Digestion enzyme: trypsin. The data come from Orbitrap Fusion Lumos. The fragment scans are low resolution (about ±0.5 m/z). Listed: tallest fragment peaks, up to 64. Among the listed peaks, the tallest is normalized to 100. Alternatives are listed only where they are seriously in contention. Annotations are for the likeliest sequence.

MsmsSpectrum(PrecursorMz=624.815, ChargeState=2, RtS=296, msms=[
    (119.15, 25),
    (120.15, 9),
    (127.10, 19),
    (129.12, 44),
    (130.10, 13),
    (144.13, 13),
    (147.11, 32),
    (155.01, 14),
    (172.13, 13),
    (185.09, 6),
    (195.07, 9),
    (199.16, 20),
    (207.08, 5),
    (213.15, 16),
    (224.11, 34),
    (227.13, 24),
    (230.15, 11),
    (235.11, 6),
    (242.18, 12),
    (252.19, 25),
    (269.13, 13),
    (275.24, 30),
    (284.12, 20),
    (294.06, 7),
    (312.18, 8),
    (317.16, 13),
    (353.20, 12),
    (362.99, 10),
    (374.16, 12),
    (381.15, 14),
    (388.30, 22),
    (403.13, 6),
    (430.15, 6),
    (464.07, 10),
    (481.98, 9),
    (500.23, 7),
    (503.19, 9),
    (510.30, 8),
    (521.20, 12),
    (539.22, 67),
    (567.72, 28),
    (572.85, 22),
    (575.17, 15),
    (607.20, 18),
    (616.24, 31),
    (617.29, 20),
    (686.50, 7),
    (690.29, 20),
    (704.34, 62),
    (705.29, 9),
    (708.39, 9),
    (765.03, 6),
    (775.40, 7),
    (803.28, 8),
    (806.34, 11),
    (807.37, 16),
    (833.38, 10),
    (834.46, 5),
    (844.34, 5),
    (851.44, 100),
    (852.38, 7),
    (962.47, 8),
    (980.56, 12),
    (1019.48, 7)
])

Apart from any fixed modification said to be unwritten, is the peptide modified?
No reportable modification.

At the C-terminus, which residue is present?
K (lysine).

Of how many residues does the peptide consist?
11 residues long.

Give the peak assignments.
147.11 [y1 +K] | 275.24 [y2 +K] | 388.30 [y3 +I] | 503.19 [y4 +D] | 704.34 [y6 +SN] | 851.44 [y7 +F] | 980.56 [y8 +E] | 539.22 [y9^2 +P] | 172.13 [b2 +NG] | 269.13 [b3 +P] | 129.12 [y1-18] | 686.50 [y6-18] | 962.47 [y8-18] | 155.01 [b2-17] | 381.15 [b4-17] | 844.34 [b8-17] | 144.13 [a2] | 833.38 [a8 or y7-18] | 705.29 [y6 iso1] | 852.38 [y7 iso1]

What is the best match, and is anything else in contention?
NGPEFSNDIKK
Confidence: 0.99

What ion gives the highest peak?
m/z 851.44 is y7: the last 7 residues (FSNDIKK), charge 1+.

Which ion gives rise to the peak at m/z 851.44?
m/z 851.44, ion y7, the last 7 residues (FSNDIKK), charge 1+.